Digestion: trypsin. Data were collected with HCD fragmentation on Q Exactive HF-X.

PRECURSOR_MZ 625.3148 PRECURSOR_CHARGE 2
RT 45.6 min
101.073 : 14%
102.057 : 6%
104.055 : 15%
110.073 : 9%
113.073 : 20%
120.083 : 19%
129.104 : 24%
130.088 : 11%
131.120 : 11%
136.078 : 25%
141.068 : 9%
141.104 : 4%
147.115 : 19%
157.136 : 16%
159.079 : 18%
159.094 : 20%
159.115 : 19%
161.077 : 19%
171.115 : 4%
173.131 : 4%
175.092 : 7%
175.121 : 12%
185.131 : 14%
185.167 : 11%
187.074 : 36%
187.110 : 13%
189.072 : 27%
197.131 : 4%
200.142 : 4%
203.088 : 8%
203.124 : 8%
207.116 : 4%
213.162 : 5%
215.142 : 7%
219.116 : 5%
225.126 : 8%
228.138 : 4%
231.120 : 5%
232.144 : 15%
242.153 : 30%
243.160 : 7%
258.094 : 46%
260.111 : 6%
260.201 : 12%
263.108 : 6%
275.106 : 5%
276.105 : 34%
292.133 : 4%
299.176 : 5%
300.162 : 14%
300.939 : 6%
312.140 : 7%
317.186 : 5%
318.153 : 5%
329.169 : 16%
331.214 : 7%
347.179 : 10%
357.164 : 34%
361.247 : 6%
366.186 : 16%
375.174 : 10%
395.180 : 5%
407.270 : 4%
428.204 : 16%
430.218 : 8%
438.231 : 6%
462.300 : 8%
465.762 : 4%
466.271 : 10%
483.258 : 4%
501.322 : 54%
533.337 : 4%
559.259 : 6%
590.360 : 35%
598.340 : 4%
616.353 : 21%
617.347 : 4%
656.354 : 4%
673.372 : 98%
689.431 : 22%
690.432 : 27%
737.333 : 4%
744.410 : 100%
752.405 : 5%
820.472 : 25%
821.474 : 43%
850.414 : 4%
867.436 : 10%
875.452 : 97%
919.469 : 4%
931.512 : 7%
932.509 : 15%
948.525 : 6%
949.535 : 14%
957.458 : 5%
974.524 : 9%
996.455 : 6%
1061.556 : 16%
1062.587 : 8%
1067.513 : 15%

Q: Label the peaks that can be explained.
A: 175.121 (y1), 232.144 (y2), 331.214 (y3), 501.322 (y5), 616.353 (y6), 673.372 (y7), 744.410 (y8), 875.452 (y9), 438.231 (y9++), 974.524 (y10), 1061.556 (y11), 189.072 (b2), 276.105 (b3), 375.174 (b4), 300.162 (y6-NH3++), 258.094 (b3-H2O), 357.164 (b4-H2O), 161.077 (a2), 347.179 (a4), 159.115 (SV-CO internal), 171.115 (GL internal), 175.092 (MA-CO internal), 185.167 (LV-CO internal), 187.110 (SV internal), 203.088 (MA internal), 203.124 (VM-CO internal), 213.162 (LV internal), 231.120 (VM internal), 260.111 (MAG internal), 318.153 (MSV internal), 104.055 (M immonium)

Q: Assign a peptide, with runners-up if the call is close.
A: GMSVMAGN(deam)GLVGR 99%

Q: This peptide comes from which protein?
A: Cell shape-determining protein MreC (mreC, A0AAW8RB56, Carnobacterium divergens), residues 148 to 160.

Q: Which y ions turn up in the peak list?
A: y1, y2, y3, y5, y6, y7, y8, y9, y10 and y11.

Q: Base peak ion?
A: What appears at m/z 744.410 is y8, namely the last 8 residues (AGNGLVGR), charge 1+.